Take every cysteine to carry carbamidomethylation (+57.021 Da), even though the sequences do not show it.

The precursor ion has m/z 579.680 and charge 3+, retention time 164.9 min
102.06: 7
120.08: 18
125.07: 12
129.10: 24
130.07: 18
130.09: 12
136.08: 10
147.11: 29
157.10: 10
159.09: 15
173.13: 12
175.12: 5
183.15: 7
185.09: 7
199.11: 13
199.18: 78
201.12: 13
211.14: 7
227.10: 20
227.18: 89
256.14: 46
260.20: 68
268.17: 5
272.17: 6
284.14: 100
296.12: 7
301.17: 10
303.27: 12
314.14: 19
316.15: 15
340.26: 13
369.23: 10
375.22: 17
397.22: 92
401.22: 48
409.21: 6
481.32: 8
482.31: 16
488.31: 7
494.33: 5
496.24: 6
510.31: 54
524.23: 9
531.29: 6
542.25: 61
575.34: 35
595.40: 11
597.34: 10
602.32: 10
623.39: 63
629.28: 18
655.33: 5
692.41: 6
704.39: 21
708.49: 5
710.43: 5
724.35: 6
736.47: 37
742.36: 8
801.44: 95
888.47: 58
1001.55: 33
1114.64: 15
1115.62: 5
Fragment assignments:
147.11: y1 +K
260.20: y2 +I
375.22: y3 +D
488.31: y4 +L
575.34: y5 +S
704.39: y6 +E
801.44: y7 +P
401.22: y7^2
888.47: y8 +S
1001.55: y9 +L
1114.64: y10 +L
227.18: b2 +IL
340.26: b3 +I
623.39: b5 +PW
736.47: b6 +L
129.10: y1-18
130.09: y1-17
199.18: a2
595.40: a5
157.10: int(SP-28)
173.13: int(LS-28)
183.15: int(IP-28)
185.09: int(SP)
199.11: int(PE-28)
201.12: int(LS)
211.14: int(IP)
227.10: int(PE)
256.14: int(PW-28)
284.14: int(PW)
296.12: int(SPE-18)
314.14: int(SPE)
316.15: int(SLD)
397.22: int(IPW)
510.31: int(LIPW)
542.25: int(PESLD)
597.34: int(PWLLS)
655.33: int(PESLDI)
102.06: immonium E
159.09: immonium W
Interpretation: ILIPWLLSPESLDIK (99%)
Mods: none
Backbone bonds with an ion: 12 of 14
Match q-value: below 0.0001

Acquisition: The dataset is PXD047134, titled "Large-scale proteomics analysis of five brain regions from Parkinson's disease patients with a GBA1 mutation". The sample originates from Homo sapiens. Conditions of this sample: material: brain tissue; clinical group: control. The peptides come from proteins digested with trypsin. The peptide ions were fragmented by HCD; the mass spectrometer was Q Exactive HF.